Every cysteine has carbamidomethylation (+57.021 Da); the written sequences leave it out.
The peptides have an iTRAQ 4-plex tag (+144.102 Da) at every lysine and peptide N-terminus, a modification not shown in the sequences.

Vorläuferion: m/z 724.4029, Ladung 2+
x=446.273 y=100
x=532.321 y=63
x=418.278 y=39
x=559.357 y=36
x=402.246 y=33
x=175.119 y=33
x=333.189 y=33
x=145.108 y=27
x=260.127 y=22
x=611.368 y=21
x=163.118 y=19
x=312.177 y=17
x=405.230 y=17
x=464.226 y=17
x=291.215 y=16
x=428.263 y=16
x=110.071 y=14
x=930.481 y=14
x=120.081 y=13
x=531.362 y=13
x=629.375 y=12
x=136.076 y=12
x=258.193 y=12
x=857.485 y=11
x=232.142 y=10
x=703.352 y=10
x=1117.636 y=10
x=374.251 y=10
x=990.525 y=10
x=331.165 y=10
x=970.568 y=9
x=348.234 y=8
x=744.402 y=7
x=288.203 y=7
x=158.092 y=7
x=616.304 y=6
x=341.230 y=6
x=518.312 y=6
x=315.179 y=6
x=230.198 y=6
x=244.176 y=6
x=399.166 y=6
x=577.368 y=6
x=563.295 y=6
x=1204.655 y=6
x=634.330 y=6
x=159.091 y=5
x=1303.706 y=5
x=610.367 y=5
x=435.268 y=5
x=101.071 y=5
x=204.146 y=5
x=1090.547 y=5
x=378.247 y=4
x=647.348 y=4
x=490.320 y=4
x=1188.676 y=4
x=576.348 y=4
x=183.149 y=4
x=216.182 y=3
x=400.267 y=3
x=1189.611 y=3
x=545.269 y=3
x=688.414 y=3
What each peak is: y(1) +K (291.215), y(2) +G (348.234), y(3) +S (435.268), y(4) +P (532.321), y(5) +D (647.348), y(7) +PW (930.481), b(1) +I (258.193), b(2) +M(ox) (405.230), b(3) +L (518.312), b(2)-64 (341.230), a(1) (230.198), a(3) (490.320), Imm-W (159.091), cleaved tag (145.108)
Best match: IM(ox)LPWDPSGK - 90%
Mods: oxidation on M2
Theoretical neutral mass: 1446.7785 Da
Mass error: +8.8 ppm
Bond coverage: 8 of 9
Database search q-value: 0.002
Protein: Small ribosomal subunit protein uS3 (Rps3, P62908)
Protein positions: 188-197
Neutral mass: 1446.791 Da
Order taken from the database: P4-W5

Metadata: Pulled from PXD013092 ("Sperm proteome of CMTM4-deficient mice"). Organism: Mus musculus. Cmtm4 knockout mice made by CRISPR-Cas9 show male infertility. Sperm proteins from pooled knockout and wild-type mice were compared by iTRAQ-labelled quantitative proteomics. For digestion, trypsin was used. What were the spectra measured on? Q Exactive.